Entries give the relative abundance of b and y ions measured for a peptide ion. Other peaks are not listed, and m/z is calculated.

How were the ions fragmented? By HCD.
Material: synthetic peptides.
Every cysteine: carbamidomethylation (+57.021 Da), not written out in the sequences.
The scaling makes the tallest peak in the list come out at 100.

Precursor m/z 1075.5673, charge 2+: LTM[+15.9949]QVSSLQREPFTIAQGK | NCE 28
[
204.13; 33 = y2
332.19; 50 = y3
403.23; 100 = y4
516.31; 17 = y5
617.36; 17 = y6
861.48; 67 = y8
1289.65; 33 = b11
]

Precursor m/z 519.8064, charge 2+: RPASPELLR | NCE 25
[
175.12; 71 = y1
254.16; 5 = b2
376.21; 8 = b7^2
401.29; 53 = y3
412.23; 5 = b4
432.75; 11 = b8^2
441.76; 18 = y8^2
627.38; 5 = y5
638.33; 58 = b6
714.41; 3 = y6
751.41; 24 = b7
785.45; 8 = y7
864.49; 53 = b8
882.50; 100 = y8
]

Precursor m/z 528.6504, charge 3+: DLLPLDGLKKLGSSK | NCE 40
[
147.11; 7 = y1
229.12; 64 = b2
234.14; 7 = y2
321.18; 3 = y3
342.20; 3 = b3
378.20; 10 = y4
439.26; 2 = b4
459.29; 12 = y9^2
491.28; 14 = y5
516.81; 19 = y10^2
573.35; 20 = y11^2
603.88; 3 = b11^2
619.38; 17 = y6
621.87; 100 = y12^2
678.42; 15 = y13^2
747.47; 14 = y7
860.56; 3 = y8
917.58; 12 = y9
1032.60; 20 = y10
1145.69; 8 = y11
]

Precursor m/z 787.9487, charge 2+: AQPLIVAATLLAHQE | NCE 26
[
200.10; 40 = b2
276.12; 6 = y2
297.16; 5 = b3
410.24; 17 = b4
413.18; 16 = y3
484.22; 16 = y4
523.32; 20 = b5
597.30; 17 = y5
622.39; 12 = b6
688.40; 100 = y13^2
693.43; 7 = b7
710.38; 9 = y6
764.47; 5 = b8
811.43; 16 = y7
865.51; 2 = b9
882.47; 23 = y8
953.51; 33 = y9
1052.57; 43 = y10
1091.68; 1 = b11
1165.66; 18 = y11
1278.74; 3 = y12
1299.78; 1 = b13
1375.79; 32 = y13
]

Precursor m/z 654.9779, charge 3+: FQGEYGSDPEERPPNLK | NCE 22
[
276.13; 37 = b2
333.16; 3 = b3
427.25; 2 = y7^2
462.20; 6 = b4
540.30; 24 = y9^2
568.35; 1 = y5
597.81; 2 = y10^2
625.26; 2 = b5
641.33; 3 = y11^2
669.84; 18 = y12^2
751.37; 26 = y13^2
815.89; 5 = y14^2
844.40; 100 = y15^2
884.34; 4 = b8
908.43; 2 = y16^2
1079.58; 2 = y9
]